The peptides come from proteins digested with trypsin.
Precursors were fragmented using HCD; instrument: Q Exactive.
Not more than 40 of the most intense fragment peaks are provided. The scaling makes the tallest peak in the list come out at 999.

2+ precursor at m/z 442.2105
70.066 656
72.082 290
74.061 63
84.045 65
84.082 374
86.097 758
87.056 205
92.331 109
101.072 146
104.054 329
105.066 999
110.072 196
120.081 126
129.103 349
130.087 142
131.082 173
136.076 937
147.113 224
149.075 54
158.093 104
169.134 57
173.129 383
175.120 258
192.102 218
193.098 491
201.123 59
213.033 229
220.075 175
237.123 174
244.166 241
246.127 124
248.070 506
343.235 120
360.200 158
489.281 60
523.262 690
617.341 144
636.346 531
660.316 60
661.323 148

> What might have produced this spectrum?
1. SC(cam)IYNAR (prob. 0.99)

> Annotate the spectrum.
y(1) at 175.120 | y(3) at 360.200 | y(4) at 523.262 | y(5) at 636.346 | b(2) at 248.070 | y(1)-NH3 at 158.093 | a(2) at 220.075 | imm. L/I at 86.097 | imm. N at 87.056 | imm. Y at 136.076

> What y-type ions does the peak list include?
y1, y3, y4 and y5.

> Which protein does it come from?
P2X purinoceptor 4 (P2rx4, Q9JJX6), residues 216 to 222.

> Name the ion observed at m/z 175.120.
The peak at m/z 175.120 is y(1): the last residue (R), charge 1+.